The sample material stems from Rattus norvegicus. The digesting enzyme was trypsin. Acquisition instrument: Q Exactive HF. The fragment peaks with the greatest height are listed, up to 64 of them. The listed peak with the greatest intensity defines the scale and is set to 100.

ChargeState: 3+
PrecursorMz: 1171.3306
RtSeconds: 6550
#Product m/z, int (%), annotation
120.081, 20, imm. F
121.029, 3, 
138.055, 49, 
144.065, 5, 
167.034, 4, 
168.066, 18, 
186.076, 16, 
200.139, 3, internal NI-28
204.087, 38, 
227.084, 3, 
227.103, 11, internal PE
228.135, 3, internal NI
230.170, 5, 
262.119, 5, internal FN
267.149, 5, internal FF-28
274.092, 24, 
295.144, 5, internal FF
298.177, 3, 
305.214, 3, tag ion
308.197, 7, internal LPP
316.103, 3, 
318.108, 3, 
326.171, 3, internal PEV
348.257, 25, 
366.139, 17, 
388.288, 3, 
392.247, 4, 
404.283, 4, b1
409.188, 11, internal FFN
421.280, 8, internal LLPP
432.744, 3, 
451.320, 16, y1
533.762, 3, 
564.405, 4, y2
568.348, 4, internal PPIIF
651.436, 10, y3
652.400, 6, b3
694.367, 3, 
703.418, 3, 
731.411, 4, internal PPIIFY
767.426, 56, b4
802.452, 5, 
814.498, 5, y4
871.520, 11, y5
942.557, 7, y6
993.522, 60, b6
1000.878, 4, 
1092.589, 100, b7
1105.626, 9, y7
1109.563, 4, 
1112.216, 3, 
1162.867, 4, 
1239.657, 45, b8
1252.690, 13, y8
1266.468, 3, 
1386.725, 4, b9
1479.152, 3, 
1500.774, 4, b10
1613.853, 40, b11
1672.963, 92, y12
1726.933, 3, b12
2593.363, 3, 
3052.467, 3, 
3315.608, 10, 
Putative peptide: [TMTpro]-VTFDPEVFFNILLPPIIFYAGYSLK[TMTpro] 99%
Modified residues: a TMTpro tag on the N-terminus and a TMTpro tag on K25
Precursor error: -0.1 ppm
Matched intensity: 68%
Backbone bonds with an ion: 19 of 24
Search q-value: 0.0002
Order taken from the database: T2-F3, P5-E6, P14-I17